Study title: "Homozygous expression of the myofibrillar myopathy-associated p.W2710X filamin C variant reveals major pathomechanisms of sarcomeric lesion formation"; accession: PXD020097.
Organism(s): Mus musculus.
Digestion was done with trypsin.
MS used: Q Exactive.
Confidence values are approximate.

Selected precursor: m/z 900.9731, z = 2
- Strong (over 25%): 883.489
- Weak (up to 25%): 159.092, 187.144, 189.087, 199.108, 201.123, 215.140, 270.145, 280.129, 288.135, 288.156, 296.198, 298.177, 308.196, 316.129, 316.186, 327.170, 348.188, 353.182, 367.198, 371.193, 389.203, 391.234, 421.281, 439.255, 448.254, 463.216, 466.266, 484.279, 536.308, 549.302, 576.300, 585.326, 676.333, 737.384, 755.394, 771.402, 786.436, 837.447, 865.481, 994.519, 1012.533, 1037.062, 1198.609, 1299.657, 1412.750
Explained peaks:
- y4, 348.19
- y5, 463.22
- y6, 576.30
- y8, 786.44
- y9, 883.49
- y10, 1012.53
- y11, 1198.61
- y12, 1299.66
- y13, 1412.75
- b2, 189.09
- b3, 288.16
- b4, 389.20
- y9-H2O, 865.48
- y10-H2O, 994.52
- b3-H2O, 270.15
- b4-H2O, 371.19
- b5-H2O, 484.28
- b6-H2O, 585.33
- b7-H2O, 771.40
- internal TL-CO, 187.14
- internal VT, 201.12
- internal TL, 215.14
- internal TW, 288.14
- internal TLT-H2O, 298.18
- internal PPL, 308.20
- internal WE, 316.13
- internal TLT, 316.19
- internal PPLL, 421.28
- internal PLLD, 439.26
- internal PPLLD, 536.31
- imm(W), 159.09
Proposed peptides:
1. TSVTLTWEPPLLDGGSK - confident
Formula: C81H129N19O27
Monoisotopic mass: 1799.9305 Da
Matched intensity: 91%
Backbone bonds with an ion: 11 of 16
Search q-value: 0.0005
From protein: Titin (Ttn, A2ASS6)
Residues: 23755-23771
Taxon: Mus musculus
Residues whose order the peaks leave open: T1-S2, P10-L11, G14-K17